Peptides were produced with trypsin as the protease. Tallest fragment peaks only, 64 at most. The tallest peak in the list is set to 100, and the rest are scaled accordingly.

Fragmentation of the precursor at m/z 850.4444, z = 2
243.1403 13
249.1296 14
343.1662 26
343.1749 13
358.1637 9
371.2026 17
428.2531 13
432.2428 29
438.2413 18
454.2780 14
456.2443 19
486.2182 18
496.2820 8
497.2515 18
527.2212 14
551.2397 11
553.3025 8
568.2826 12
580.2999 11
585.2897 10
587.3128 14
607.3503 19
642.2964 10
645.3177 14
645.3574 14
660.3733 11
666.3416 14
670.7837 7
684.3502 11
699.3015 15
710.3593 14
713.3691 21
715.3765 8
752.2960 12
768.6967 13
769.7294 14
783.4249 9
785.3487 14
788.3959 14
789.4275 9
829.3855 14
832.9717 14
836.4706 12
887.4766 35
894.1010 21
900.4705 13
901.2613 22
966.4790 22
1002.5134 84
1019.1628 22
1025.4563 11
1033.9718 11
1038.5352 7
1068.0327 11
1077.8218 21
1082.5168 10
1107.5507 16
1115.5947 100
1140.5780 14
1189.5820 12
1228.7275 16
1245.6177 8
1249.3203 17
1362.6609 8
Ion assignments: 1115.5947 y10, 1002.5134 y9, 887.4766 y8, 432.2428 y4, 343.1662 b3, 456.2443 b4, 438.2413 b4-18, 428.2531 a4, 585.2897 b5, 358.1637 internal-ELD
Top hit: EVNLELDVQDIDVAK - 0.90
Calculated monoisotopic mass: 1698.8676 Da | Precursor error: +3.9 ppm | Explained intensity: 32% | Observed mass: 1698.874 Da | Stretches of unproven order: E1-N3, V8-I11, D12-K15